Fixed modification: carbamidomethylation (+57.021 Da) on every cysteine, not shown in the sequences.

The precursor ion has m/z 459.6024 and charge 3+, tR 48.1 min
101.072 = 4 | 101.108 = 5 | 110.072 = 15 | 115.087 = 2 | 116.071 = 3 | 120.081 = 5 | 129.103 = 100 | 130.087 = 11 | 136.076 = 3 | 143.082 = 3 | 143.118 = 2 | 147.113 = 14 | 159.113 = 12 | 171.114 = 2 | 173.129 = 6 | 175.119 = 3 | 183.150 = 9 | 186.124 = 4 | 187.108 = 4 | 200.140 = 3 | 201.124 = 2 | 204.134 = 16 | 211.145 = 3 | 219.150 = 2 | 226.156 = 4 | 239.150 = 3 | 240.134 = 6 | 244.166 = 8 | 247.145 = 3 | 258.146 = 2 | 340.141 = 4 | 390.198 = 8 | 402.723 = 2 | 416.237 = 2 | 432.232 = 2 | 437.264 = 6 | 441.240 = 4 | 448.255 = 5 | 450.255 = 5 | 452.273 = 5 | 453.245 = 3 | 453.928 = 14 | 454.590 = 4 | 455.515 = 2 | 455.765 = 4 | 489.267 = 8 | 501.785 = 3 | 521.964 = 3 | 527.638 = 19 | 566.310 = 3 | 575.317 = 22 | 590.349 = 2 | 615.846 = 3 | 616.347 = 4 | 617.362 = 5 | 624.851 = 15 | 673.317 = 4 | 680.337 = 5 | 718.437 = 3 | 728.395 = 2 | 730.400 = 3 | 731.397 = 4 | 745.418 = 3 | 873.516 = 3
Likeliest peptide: KVFEKQKVGEGK
Match confidence: secure
Mods: none | Calculated mass: 1375.7823 Da | Mass error: +2.2 ppm | Intensity explained: 58% | Bonds covered: 10 of 11 | From protein: Syntaxin-binding protein 5-like (STXBP5L, Q9Y2K9) | Protein positions: 493-504 | Organism: Homo sapiens
Peak identities:
147.113	y1+
204.134	y2+
390.198	y4+
489.267	y5+
617.362	y6+
745.418	y7+
873.516	y8+
437.264	y8++
501.785	y9++
575.317	y10++
624.851	y11++
615.846	b11++
129.103	y1-H2O+
130.087	y1-NH3+
186.124	y2-H2O+
187.108	y2-NH3+
728.395	y7-NH3+
566.310	y10-H2O++
211.145	b2-NH3+
101.108	a1+
453.928	precursor-NH3+++
101.072	imm(Q)
120.081	imm(F)

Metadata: Material from Homo sapiens was analysed. Conditions of this sample: material: glioblastoma cell line cells. Fragmentation was carried out by HCD.